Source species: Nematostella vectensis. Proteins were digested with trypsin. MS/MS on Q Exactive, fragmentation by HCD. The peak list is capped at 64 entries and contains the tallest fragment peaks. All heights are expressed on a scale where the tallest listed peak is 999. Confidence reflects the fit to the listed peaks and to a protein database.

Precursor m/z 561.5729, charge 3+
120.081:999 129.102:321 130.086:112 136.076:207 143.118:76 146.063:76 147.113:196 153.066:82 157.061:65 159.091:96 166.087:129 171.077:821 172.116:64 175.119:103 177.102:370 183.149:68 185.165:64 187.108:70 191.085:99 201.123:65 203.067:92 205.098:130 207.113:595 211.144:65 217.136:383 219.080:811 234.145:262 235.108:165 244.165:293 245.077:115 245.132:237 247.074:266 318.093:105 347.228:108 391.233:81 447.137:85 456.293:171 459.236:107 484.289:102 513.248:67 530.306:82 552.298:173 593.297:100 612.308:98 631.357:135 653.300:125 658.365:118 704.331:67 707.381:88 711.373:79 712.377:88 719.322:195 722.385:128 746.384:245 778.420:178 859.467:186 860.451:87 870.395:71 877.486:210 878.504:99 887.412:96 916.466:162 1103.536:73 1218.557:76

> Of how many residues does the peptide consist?
14 residues.

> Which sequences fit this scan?
DMMSDDELDFHLSK
How sure: high

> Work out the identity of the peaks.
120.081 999 Imm-F
129.102 321 y1-H2O
130.086 112 y1-NH3
136.076 207 ?
143.118 76 ?
146.063 76 ?
147.113 196 y1
153.066 82 ?
157.061 65 ?
159.091 96 ?
166.087 129 ?
171.077 821 ?
172.116 64 ?
175.119 103 ?
177.102 370 ?
183.149 68 ?
185.165 64 ?
187.108 70 ?
191.085 99 ?
201.123 65 ?
203.067 92 ?
205.098 130 ?
207.113 595 ?
211.144 65 ?
217.136 383 ?
219.080 811 a2
234.145 262 y2
235.108 165 ?
244.165 293 ?
245.077 115 ?
245.132 237 ?
247.074 266 b2
318.093 105 int(SDD)
347.228 108 y3
391.233 81 ?
447.137 85 b4-H2O
456.293 171 ?
459.236 107 ?
484.289 102 y4
513.248 67 int(LDFH)
530.306 82 ?
552.298 173 ?
593.297 100 ?
612.308 98 ?
631.357 135 y5
653.300 125 y11++
658.365 118 ?
704.331 67 ?
707.381 88 ?
711.373 79 ?
712.377 88 ?
719.322 195 ?
722.385 128 ?
746.384 245 y6
778.420 178 ?
859.467 186 y7
860.451 87 ?
870.395 71 ?
877.486 210 ?
878.504 99 ?
887.412 96 ?
916.466 162 ?
1103.536 73 y9
1218.557 76 y10

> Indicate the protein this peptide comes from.
N.vectensis toxin 1 5 (v1g113166, P0CH46), residues 24 to 37.

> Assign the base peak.
The ion Imm-F accounts for m/z 120.081: the immonium ion of phenylalanine.

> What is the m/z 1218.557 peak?
m/z 1218.557 is due to y10, that is, the last 10 residues (DDELDFHLSK), charge 1+.

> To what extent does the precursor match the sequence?
+0.3 ppm, based on a calculated m/z of 561.5727.